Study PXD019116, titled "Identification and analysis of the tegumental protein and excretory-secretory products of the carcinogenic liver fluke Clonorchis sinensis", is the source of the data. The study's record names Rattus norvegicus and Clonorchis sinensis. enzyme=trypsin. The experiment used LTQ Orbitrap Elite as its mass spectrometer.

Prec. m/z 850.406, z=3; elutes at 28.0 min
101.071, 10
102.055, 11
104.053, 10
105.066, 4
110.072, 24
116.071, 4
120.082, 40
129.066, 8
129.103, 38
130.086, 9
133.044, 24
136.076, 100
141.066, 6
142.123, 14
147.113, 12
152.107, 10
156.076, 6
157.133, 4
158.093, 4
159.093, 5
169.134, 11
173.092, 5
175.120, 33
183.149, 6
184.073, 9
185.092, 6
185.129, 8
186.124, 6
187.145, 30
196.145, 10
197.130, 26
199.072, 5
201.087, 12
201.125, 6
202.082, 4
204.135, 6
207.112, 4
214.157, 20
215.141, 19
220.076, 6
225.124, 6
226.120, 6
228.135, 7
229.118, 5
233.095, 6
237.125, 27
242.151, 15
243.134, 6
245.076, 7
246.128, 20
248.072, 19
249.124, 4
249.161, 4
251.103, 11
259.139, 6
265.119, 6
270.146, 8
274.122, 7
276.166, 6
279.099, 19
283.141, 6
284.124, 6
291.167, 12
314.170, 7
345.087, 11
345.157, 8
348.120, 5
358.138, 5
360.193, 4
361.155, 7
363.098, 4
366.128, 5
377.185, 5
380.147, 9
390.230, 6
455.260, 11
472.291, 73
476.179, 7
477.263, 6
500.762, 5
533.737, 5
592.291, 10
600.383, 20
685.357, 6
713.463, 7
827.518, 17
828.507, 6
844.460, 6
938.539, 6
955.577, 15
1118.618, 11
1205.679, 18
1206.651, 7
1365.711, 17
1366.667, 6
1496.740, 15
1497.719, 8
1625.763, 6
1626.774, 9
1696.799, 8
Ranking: {"LTYDSC(+57.02)LAEMC(+57.02)SYQNLKPVTR": "99%"}
Elemental formula: C108H173N29O36S3
Monoisotopic mass: 2548.1760 Da
Cleavages seen: 14 of 20
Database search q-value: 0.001
Fragment assignments: 136.076 is imm Y, 472.291 is y4, 175.120 is y1, 187.145 is a2, 197.130 is b2-18, 133.044 is imm C(cam), 600.383 is y5, 215.141 is b2, 1205.679 is y10, 1365.711 is y11, 827.518 is y7, 1496.740 is y12, 955.577 is y8, 455.260 is y4-17, 345.087 is internal DSC(+57.02)-18, 1118.618 is y9, 102.055 is imm E, 101.071 is imm Q, 104.053 is imm M, 380.147 is internal TYD, 1626.774 is y13 M+1, 1696.799 is y14, 314.170 is internal LAE, 713.463 is y6, 228.135 is y4-17^2+, 361.155 is internal SC(+57.02)L, 1625.763 is y13, 276.166 is y2, 938.539 is y8-17, 259.139 is y2-17, 348.120 is internal YDS-18, 366.128 is internal YDS, 360.193 is b3-18, 363.098 is internal DSC(+57.02), 158.093 is y1-17